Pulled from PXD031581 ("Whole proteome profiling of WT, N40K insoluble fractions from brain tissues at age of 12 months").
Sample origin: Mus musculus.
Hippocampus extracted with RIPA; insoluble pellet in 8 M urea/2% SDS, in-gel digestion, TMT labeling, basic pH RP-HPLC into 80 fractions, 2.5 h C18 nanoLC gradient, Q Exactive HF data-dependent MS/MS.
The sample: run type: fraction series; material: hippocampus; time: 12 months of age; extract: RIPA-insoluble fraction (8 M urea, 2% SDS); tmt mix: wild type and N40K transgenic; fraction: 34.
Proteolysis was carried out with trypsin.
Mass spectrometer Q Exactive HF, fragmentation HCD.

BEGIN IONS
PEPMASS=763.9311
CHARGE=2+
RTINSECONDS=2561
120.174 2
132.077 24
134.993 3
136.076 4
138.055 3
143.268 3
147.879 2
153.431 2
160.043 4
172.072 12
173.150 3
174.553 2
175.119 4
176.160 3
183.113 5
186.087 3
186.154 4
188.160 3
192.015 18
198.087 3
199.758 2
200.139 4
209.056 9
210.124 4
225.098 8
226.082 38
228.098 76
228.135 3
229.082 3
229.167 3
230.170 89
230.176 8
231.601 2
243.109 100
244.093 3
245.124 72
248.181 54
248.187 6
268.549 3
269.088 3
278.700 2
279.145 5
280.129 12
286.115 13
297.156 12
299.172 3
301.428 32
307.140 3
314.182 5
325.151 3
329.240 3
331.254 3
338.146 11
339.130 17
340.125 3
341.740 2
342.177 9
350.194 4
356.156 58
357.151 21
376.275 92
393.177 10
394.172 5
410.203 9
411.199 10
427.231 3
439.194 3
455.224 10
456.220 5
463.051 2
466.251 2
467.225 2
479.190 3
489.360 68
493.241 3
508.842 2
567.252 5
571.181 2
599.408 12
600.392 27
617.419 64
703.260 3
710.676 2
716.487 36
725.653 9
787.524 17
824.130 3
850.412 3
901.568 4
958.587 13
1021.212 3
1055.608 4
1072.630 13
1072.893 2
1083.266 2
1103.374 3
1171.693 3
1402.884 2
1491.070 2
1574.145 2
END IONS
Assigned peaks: 376.275 = y1, 489.360 = y2, 617.419 = y3, 716.487 = y4, 787.524 = y5, 901.568 = y6, 958.587 = y7, 1072.630 = y8, 1171.693 = y9, 228.098 = b2, 356.156 = b3, 455.224 = b4, 599.408 = y3-H2O, 600.392 = y3-NH3, 1055.608 = y8-NH3, 338.146 = b3-H2O, 339.130 = b3-NH3, 427.231 = a4, 243.109 = int GNA, 286.115 = int NGN, 299.172 = int AVQ, 342.177 = int NQV, 357.151 = int NGNA, 456.220 = int NQVN, 230.170 = tag ion
Candidate sequences: {"[Acetyl]-ANQVNGNAVQLK[TMT6plex]": "very strong"}
Modified residues: acetylation on the N-terminus and a TMT 6/10/11-plex tag on K12 | Formula: C62[13C]4H112N19[15N]O21 | Explained intensity: 60% | Cleavages seen: 10 of 11